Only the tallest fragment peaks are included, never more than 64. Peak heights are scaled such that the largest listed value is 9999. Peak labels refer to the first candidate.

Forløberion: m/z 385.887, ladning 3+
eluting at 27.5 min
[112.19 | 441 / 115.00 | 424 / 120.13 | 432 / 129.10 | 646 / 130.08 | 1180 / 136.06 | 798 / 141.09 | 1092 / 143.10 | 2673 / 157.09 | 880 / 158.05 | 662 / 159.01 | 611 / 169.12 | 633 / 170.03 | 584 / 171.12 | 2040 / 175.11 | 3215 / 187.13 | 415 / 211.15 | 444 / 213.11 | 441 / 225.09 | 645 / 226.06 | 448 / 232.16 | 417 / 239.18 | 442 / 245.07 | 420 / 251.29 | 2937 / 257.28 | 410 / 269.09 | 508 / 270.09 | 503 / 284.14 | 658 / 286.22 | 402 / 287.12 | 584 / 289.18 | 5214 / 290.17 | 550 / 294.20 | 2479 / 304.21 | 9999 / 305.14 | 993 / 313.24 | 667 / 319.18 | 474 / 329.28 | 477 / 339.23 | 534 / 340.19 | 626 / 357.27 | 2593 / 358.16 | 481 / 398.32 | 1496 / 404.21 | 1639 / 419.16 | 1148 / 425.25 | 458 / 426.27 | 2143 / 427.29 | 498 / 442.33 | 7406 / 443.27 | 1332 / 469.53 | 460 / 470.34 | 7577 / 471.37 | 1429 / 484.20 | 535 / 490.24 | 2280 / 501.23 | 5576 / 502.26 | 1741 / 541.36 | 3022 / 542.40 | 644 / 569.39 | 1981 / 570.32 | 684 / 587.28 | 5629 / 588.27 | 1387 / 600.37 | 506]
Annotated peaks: 175.11 y1, 304.21 y2, 419.16 y3, 490.24 y4, 587.28 y5, 294.20 y5^2+, 357.27 b3, 470.34 b4, 569.39 b5, 157.09 y1-H2O, 287.12 y2-NH3, 239.18 b2-NH3, 339.23 b3-H2O, 340.19 b3-NH3, 329.28 a3, 358.16 b3 isotope, 471.37 b4 isotope, 570.32 b5 isotope, 588.27 y5 isotope
Proposed peptide: RVTIVPADER (prob. 99%)
PTMs: none
Elemental formula: C49H86N16O16
Calculated monoisotopic mass: 1154.6408 Da
Bonds covered: 7 of 9
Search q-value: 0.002
Observed mass: 1154.639 Da
Order not fixed by the main ion series: R1-T3

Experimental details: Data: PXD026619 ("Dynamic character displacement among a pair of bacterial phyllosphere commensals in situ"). Organisms in this study: Rhizobium sp. Leaf68 and Sphingomonas sp. Leaf257. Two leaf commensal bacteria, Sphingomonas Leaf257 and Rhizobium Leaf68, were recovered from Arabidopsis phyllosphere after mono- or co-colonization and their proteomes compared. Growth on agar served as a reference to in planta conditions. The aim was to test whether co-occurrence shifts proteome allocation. Cleavage enzyme: trypsin. MS instrument: Orbitrap Fusion | fragmentation: HCD. Fragment masses are of low resolution, good to about 0.5 m/z.